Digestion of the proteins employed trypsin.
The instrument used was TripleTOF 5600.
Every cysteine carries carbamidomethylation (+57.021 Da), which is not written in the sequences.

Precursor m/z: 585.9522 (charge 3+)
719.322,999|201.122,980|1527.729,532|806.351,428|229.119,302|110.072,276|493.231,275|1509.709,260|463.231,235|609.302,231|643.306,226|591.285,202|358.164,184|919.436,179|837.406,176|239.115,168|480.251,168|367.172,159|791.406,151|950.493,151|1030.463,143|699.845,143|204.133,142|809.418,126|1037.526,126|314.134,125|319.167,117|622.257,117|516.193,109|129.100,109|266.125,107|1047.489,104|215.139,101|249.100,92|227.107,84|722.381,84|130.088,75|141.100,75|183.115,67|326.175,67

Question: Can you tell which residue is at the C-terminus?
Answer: K (lysine).

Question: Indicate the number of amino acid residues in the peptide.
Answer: Length: 16 residues.

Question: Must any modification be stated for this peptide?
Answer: No, nothing to report.

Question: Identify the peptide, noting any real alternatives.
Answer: DIEITHQISPESSDGK (prob. 99%)

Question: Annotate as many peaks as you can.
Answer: 110.072: H immonium, 130.088: y1-NH3, 201.122: a2, 204.133: y2, 215.139: int. IT, 229.119: b2, 239.115: int. TH, 266.125: int. HQ, 314.134: int. SPE, 358.164: b3, 367.172: int. THQ, 493.231: y5, 516.193: int. PESSD, 643.306: y12^2, 699.845: y13^2, 719.322: y7, 806.351: y8, 809.418: a7, 837.406: b7, 919.436: y9, 950.493: b8, 1030.463: y10-NH3, 1037.526: b9, 1047.489: y10, 1509.709: y14-H2O, 1527.729: y14

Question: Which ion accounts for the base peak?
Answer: At m/z 719.322: y7, corresponding to the last 7 residues (PESSDGK), charge 1+.

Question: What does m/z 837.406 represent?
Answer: That's b7 at m/z 837.406, in other words the first 7 residues (DIEITHQ), charge 1+.

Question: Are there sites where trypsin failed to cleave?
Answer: Missed sites: 0.